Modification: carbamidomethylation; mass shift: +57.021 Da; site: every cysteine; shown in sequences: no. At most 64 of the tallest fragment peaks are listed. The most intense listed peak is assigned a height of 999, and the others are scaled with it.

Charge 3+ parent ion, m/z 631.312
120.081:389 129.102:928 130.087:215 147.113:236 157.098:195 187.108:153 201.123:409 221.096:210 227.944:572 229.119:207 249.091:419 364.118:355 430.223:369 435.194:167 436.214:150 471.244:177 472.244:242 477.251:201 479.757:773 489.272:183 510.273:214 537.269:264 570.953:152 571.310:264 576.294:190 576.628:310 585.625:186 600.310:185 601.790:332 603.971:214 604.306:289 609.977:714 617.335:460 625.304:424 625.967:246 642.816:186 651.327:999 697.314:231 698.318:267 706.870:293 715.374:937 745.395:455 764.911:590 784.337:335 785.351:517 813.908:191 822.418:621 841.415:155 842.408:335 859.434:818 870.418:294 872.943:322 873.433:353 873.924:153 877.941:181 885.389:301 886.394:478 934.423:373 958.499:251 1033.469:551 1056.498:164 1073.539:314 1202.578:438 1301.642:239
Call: M[Oxidation]TDVKVEDVNQQRGEK (very strong)
Modified residues: oxidation on M1 | Molecular formula: C76H130N24O30S | Intensity explained: 68% | Bond coverage: 13 of 15 | Observed mass: 1890.914 Da | Residues whose order the peaks leave open: R13-E15
Ion assignments:
120.081 389 ?
129.102 928 y1-H2O+
130.087 215 y1-NH3+
147.113 236 y1+
157.098 195 ?
187.108 153 ?
201.123 409 internal VE-CO
221.096 210 a2+
227.944 572 ?
229.119 207 internal VE
249.091 419 b2+
364.118 355 b3+
430.223 369 y7++
435.194 167 ?
436.214 150 ?
471.244 177 y8-NH3++
472.244 242 y4-NH3+
477.251 201 ?
479.757 773 y8++
489.272 183 y4+
510.273 214 y13+++
537.269 264 y9++
570.953 152 ?
571.310 264 ?
576.294 190 ?
576.628 310 ?
585.625 186 ?
600.310 185 y5-NH3+
601.790 332 y10++
603.971 214 ?
604.306 289 ?
609.977 714 precursor-CH4SO+++
617.335 460 y5+
625.304 424 precursor-H2O+++
625.967 246 ?
642.816 186 y11-NH3++
651.327 999 y11++
697.314 231 ?
698.318 267 ?
706.870 293 y12-NH3++
715.374 937 y12++
745.395 455 y6+
764.911 590 y13++
784.337 335 ?
785.351 517 ?
813.908 191 y14-NH3++
822.418 621 y14++
841.415 155 y7-H2O+
842.408 335 y7-NH3+
859.434 818 y7+
870.418 294 b8-CH4SO+
872.943 322 y15++
873.433 353 ?
873.924 153 ?
877.941 181 ?
885.389 301 ?
886.394 478 ?
934.423 373 b8+
958.499 251 y8+
1033.469 551 ?
1056.498 164 y9-NH3+
1073.539 314 y9+
1202.578 438 y10+
1301.642 239 y11+

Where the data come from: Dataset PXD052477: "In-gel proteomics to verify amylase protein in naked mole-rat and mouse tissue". The study covers Mus musculus and Heterocephalus glaber. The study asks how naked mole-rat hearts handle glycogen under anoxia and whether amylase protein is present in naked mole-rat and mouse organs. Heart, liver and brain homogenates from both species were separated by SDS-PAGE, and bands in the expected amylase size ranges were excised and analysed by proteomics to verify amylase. Conditions of this sample: extract: in-gel tryptic digest. The proteins were cleaved with trypsin. The spectra come from Orbitrap Exploris 480, and fragmentation was by HCD.